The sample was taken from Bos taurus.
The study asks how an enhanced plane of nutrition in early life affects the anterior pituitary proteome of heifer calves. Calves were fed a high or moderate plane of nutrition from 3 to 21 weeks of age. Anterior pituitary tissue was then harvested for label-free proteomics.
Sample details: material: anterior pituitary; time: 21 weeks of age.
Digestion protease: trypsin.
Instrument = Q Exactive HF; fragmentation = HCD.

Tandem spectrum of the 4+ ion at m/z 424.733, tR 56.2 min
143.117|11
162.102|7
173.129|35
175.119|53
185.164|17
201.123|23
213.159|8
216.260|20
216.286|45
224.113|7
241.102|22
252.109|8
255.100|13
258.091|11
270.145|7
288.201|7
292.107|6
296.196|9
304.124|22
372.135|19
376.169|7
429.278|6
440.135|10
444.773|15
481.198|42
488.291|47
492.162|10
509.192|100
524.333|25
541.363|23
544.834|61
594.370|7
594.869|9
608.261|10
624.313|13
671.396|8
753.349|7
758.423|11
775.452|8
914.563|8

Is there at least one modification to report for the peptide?
Yes. What should be reported: carbamidomethylation on C2.

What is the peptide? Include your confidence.
PC[Carbamidomethyl]NHVLSLSFPIRR (99%)

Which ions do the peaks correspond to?
509.192 = b4, 544.834 = y9^2, 175.119 = y1, 488.291 = y8^2, 481.198 = a4, 173.129 = int LS-CO, 524.333 = y4-NH3, 201.123 = int LS, 541.363 = y4, 372.135 = b3, 185.164 = int VL-CO, 444.773 = y7^2, 255.100 = b4^2, 758.423 = y6-NH3, 258.091 = b2, 608.261 = b5, 492.162 = b4-NH3, 594.869 = y10^2+i, 213.159 = int VL, 252.109 = int NH, 671.396 = y5-NH3, 775.452 = y6, 594.370 = y10^2, 224.113 = int NH-CO

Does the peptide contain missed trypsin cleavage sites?
Missed sites: 1, after R13.